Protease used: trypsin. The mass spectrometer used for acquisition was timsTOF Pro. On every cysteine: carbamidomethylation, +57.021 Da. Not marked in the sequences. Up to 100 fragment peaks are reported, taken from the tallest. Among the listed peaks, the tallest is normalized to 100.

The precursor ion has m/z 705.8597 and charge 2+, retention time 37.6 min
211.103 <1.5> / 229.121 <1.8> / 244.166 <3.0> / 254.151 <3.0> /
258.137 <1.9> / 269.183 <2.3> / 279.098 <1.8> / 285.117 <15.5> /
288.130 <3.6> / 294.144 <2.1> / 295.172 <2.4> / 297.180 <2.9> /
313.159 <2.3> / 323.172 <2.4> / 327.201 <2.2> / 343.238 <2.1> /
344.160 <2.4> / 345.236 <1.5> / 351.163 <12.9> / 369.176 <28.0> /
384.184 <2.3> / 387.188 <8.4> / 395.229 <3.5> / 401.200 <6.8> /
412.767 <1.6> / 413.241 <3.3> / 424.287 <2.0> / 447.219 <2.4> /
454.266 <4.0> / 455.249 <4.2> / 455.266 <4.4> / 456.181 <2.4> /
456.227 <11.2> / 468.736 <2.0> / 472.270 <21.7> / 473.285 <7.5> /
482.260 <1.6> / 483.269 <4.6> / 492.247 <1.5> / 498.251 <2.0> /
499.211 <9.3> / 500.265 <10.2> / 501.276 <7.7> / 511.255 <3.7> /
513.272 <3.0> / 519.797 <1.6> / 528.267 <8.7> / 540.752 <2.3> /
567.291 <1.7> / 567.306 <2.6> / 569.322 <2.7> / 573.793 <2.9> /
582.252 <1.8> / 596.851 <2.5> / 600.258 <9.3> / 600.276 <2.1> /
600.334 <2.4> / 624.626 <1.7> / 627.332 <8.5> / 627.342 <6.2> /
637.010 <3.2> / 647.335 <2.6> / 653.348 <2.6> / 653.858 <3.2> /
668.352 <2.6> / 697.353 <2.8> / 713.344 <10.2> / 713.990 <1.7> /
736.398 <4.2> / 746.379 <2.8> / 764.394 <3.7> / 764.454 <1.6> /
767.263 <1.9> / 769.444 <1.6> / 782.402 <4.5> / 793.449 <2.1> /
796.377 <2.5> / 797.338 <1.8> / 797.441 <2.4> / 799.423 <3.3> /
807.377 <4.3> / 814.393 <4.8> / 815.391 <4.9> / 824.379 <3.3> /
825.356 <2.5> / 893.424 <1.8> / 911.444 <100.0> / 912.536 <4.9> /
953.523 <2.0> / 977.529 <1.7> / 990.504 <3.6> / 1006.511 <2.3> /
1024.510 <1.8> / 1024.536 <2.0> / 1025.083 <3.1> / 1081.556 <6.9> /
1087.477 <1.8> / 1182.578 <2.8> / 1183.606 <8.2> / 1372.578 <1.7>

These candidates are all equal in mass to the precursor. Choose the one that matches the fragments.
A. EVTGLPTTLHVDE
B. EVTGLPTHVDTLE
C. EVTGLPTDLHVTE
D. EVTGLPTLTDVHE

Option D: EVTGLPTLTDVHE. The b and y ion matches total 12 for A, 10 for B, 10 for C and 14 for D.

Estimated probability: 99%
Annotated peaks: 911.444 -> y8+, 369.176 -> b4-H2O+, 285.117 -> y2+, 456.227 -> y8++, 500.265 -> b5+, 713.344 -> y6+, 499.211 -> y4+, 600.258 -> y5+, 528.267 -> int PTLTD, 627.332 -> int PTLTDV, 387.188 -> b4+, 1081.556 -> y10+, 815.391 -> y7+ isotope, 814.393 -> y7+, 413.241 -> int PTLT, 697.353 -> precursor-NH3++, 1182.578 -> y11+, 796.377 -> y7-H2O+, 447.219 -> y8-H2O++, 1006.511 -> y9-H2O+, 384.184 -> y3+, 793.449 -> b8-H2O+, 1024.536 -> y9+, 893.424 -> y8-H2O+, 229.121 -> b2+, 582.252 -> y5-H2O+, 482.260 -> b5-H2O+